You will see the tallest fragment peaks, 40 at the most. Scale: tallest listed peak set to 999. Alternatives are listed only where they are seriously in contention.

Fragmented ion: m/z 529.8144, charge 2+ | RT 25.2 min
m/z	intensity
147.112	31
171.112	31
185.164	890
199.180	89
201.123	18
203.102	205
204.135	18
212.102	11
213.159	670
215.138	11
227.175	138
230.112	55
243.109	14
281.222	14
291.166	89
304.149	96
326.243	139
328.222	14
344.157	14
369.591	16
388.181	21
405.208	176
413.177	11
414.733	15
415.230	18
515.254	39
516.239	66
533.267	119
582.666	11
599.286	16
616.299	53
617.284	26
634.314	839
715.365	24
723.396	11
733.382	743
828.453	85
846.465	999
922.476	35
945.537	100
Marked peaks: {"y1": 147.112, "a2": 185.164, "internal VT": 201.123, "y2": 204.135, "internal TQ-H2O": 212.102, "b2": 213.159, "internal TQ": 230.112, "internal QN": 243.109, "y3": 291.166, "b3": 326.243, "internal TQN": 344.157, "y4-NH3": 388.181, "y4": 405.208, "y8-H2O^2+": 414.733, "y5-H2O": 515.254, "y5-NH3": 516.239, "y5": 533.267, "y6-H2O": 616.299, "y6-NH3": 617.284, "y6": 634.314, "y7-H2O": 715.365, "y7": 733.382, "y8-H2O": 828.453, "y8": 846.465, "y9": 945.537}
Assignment: LVIVTQNSGK (99%)
Modifications: none; Formula: C46H83N13O15; Calculated monoisotopic mass: 1057.6132 Da; Share of listed intensity explained: 88%; Bond coverage: 9 of 9; Residues whose order the peaks leave open: none

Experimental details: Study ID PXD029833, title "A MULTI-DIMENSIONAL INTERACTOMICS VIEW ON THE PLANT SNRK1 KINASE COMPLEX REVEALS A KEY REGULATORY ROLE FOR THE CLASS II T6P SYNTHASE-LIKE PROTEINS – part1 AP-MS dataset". Sample origin: Arabidopsis thaliana. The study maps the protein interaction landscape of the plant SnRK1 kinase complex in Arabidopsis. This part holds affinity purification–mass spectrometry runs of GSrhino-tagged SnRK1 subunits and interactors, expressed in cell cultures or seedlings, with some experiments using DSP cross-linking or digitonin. GSrhino tag affinity purification on IgG magnetic beads from total protein extracts (some with DSP cross-linking or digitonin, or TAP), on-bead or in-solution Trypsin/Lys-C digestion, label-free LC-MS/MS on LTQ Orbitrap Velos or Q Exactive. Proteins were subjected to digestion with trypsin.